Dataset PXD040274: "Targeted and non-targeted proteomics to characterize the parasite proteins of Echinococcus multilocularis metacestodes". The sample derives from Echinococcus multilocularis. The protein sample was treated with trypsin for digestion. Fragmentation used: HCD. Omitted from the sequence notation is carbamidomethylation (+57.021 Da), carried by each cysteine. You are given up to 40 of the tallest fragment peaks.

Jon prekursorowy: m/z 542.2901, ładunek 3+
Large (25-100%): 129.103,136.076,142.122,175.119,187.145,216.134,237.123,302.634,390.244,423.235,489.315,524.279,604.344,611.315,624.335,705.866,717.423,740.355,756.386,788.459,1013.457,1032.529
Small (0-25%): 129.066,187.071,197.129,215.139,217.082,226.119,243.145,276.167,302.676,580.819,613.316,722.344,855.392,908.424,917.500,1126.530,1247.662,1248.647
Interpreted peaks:
* 175.119 = y1
* 390.244 = y3
* 489.315 = y4
* 604.344 = y5
* 302.676 = y5++
* 717.423 = y6
* 788.459 = y7
* 917.500 = y8
* 1032.529 = y9
* 580.819 = y10++
* 1247.662 = y11
* 624.335 = y11++
* 705.866 = y12++
* 756.386 = y13++
* 215.139 = b2
* 908.424 = b8
* 197.129 = b2-H2O
* 187.145 = a2
* 216.134 = int. SK
* 136.076 = Imm-Y
Plausible peptides:
#1 ITYSKDEALDVSKR (99%)
Calculated mass: 1623.8468 Da
Precursor error: +1.0 ppm
Intensity explained: 55%
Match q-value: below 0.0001
Protein: Succinate--CoA ligase [ADP-forming] subunit beta, mitochondrial (EmuJ_000519200, A0A068XZR5)
Position in protein: 95-108
Taxon: Echinococcus multilocularis
Observed mass: 1623.848 Da
Probable co-eluting peptide: AGENKLGTDESTFTR, 3+, precursor 542.60. Ions: b2 129.066, y2 276.167, y3 423.235, y4 524.279, y5 611.315, y6 740.355, y9 1013.457, y10 1126.530